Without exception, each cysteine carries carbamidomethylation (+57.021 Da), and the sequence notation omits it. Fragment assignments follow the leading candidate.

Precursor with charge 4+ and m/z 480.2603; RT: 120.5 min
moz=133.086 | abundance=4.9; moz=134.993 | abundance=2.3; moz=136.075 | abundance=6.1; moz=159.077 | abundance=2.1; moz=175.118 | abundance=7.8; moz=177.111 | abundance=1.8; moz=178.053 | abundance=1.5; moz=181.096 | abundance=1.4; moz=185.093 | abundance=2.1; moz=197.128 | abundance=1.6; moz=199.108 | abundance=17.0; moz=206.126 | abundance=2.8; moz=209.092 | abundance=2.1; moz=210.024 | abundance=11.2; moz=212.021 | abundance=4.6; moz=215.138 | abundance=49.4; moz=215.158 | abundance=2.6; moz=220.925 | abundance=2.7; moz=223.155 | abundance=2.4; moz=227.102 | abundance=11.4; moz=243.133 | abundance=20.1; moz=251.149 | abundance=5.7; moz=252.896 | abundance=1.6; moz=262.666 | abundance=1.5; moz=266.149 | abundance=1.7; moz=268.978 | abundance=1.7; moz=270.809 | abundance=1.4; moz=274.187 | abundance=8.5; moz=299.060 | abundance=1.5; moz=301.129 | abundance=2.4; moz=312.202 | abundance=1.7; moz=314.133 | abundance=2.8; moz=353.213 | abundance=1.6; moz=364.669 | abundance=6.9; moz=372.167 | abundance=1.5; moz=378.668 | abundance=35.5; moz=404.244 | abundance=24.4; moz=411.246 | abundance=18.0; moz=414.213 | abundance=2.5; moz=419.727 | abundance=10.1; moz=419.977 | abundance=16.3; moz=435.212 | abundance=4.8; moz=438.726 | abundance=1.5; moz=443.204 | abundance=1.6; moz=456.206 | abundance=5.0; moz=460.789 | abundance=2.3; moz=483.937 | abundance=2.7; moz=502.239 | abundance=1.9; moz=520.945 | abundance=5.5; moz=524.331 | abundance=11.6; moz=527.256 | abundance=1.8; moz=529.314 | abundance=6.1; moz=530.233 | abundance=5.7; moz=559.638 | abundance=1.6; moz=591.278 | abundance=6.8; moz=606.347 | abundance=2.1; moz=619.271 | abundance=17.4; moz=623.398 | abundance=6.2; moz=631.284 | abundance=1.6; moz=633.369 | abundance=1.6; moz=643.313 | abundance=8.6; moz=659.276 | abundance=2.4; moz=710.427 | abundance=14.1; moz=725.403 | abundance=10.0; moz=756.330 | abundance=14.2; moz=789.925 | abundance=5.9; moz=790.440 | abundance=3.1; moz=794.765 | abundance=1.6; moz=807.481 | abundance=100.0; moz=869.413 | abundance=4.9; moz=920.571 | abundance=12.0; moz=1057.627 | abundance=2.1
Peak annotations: 136.075 imm Y; 159.077 internal SA; 175.118 y1; 185.093 internal PS; 199.108 internal EP-CO; 206.126 y3(2+); 209.092 internal EP-H2O; 215.138 a2; 223.155 internal HL-CO; 227.102 internal EP; 243.133 b2; 251.149 internal HL; 262.666 y4(2+); 274.187 y2; 301.129 internal YH; 312.202 y5(2+); 314.133 internal PES; 353.213 y9(3+); 372.167 internal AYH; 404.244 y7(2+); 411.246 y3; 414.213 internal YHL; 419.727 y15(4+); 419.977 y15(4+) isotope; 443.204 internal AAYH; 456.206 internal PESAA; 460.789 y8(2+); 483.937 y13(3+); 524.331 y4; 529.314 y9(2+); 619.271 internal PESAAY; 623.398 y5; 633.369 internal PSVLHV; 710.427 y6; 725.403 y13(2+); 789.925 y14(2+); 807.481 y7; 920.571 y8; 1057.627 y9
ID: LEPESAAYHLPSVLHVR
Confidence: 0.99
Modifications: none
Intensity explained: 73%
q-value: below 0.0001
Protein's organism: Pseudomonas aeruginosa
Order not fixed by the main ion series: L1-E2, S5-Y8

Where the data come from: Taxonomy: Pseudomonas aeruginosa PAO1. The study asks how Pseudomonas aeruginosa changes its proteome when it senses siderophores made by other microbes (xenosiderophores). PAO1 was grown under iron starvation with or without different xenosiderophores, and cell lysates were analysed by shotgun proteomics in biological triplicates. Sample details: strain: PAO1; material: cell lysate; medium: iron-starvation medium. The peptides result from digestion with trypsin. Instrument | Q Exactive.